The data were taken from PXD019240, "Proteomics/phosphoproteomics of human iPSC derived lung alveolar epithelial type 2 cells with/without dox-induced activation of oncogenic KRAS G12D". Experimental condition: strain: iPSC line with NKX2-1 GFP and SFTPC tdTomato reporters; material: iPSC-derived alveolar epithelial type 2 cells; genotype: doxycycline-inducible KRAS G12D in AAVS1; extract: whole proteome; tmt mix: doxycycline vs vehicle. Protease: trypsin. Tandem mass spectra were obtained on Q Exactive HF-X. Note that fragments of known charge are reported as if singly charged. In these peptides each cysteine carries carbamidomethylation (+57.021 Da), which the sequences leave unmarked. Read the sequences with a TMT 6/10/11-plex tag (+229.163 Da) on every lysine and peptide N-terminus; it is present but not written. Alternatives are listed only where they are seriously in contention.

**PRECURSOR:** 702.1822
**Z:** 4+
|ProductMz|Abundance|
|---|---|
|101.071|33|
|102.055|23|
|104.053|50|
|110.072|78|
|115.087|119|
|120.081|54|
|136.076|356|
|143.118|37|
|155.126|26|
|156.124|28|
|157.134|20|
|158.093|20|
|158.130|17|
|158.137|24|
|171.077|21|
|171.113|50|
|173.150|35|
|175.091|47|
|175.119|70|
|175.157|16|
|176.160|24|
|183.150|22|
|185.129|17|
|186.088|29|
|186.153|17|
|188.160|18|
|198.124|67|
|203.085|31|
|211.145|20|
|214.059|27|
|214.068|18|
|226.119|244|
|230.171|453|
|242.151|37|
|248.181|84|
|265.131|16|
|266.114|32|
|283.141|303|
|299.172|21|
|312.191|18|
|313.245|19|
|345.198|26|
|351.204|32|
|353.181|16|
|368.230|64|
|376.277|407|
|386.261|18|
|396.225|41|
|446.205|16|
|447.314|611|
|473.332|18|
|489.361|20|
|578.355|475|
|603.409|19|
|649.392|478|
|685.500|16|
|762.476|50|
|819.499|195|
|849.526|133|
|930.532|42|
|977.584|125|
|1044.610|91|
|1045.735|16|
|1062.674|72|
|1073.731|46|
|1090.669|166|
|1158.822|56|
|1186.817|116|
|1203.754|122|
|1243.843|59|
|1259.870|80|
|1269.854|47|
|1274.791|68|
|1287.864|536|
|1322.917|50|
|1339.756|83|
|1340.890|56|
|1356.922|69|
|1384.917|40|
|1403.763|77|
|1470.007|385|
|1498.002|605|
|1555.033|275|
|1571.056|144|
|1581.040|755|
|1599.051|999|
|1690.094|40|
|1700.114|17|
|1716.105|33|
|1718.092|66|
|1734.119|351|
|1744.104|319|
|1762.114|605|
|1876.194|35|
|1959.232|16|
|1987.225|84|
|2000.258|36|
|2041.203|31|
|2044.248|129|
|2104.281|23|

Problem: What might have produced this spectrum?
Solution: EKKLTPITYPQGLAMAK
Estimated confidence: 0.99

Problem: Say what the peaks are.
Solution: 101.071 Imm-Q; 102.055 Imm-E; 104.053 Imm-M; 136.076 Imm-Y; 143.118 internal-GL-CO; 157.134 internal-LA-CO; 158.093 internal-QG-CO; 171.113 internal-GL; 175.091 internal-AM-CO; 183.150 internal-PI-CO; 185.129 internal-LA; 186.088 internal-QG; 198.124 internal-PQ-CO; 203.085 internal-AM; 211.145 internal-PI; 226.119 internal-PQ; 230.171 whole tag; 242.151 internal-GLA; 283.141 internal-PQG; 299.172 internal-QGL; 312.191 internal-LTP; 376.277 y1; 396.225 internal-PQGL; 446.205 internal-YPQG; 447.314 y2; 578.355 y3; 649.392 y4; 762.476 y5; 819.499 y6; 930.532 y7-NH3; 1044.610 y8; 1045.735 a3; 1073.731 b3; 1158.822 a4; 1186.817 b4; 1259.870 a5; 1269.854 b5-H2O; 1287.864 b5; 1356.922 a6; 1384.917 b6; 1470.007 a7; 1498.002 b7; 1571.056 a8; 1581.040 b8-H2O; 1599.051 b8; 1734.119 a9; 1744.104 b9-H2O; 1762.114 b9; 1959.232 a11; 1987.225 b11; 2044.248 b12